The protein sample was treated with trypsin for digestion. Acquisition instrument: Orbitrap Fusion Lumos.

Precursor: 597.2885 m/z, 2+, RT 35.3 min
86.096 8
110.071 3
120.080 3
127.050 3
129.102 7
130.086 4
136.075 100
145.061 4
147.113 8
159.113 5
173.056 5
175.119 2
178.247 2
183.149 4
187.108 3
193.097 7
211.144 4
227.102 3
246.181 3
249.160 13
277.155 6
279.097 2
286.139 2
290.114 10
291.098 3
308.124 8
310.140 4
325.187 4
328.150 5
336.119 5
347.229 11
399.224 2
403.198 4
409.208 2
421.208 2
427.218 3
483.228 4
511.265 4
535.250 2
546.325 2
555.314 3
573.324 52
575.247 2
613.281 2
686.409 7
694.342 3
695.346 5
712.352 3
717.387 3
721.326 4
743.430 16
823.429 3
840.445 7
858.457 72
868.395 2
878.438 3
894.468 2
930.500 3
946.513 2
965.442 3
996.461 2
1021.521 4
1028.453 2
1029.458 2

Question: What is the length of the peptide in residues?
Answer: It contains 11 residues.

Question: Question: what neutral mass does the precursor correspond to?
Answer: That works out to 1192.562 Da: (m/z − 1.00728) × 2.

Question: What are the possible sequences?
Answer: DGYN[+0.9840]GLPETVK
ID confidence: 0.99
Runners-up: -

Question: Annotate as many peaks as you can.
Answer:
147.113 y1 +K
246.181 y2 +V
347.229 y3 +T
573.324 y5 +PE
686.409 y6 +L
743.430 y7 +G
858.457 y8 +N[+0.9840]
1021.521 y9 +Y
511.265 y9^2
173.056 b2 +DG
336.119 b3 +Y
129.102 y1-H2O
130.086 y1-NH3
555.314 y5-H2O
840.445 y8-H2O
1029.458 b10-H2O
145.061 a2
308.124 a3
183.149 int(LP-CO)
211.144 int(LP)
227.102 int(PE)
279.097 int(YN[+0.9840])
286.139 int(N[+0.9840]GL)
310.140 int(PET-H2O)
328.150 int(PET)
427.218 int(PETV)
86.096 imm. L/I
136.075 imm. Y

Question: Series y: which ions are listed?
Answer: y1, y2, y3, y5, y6, y7, y8 and y9.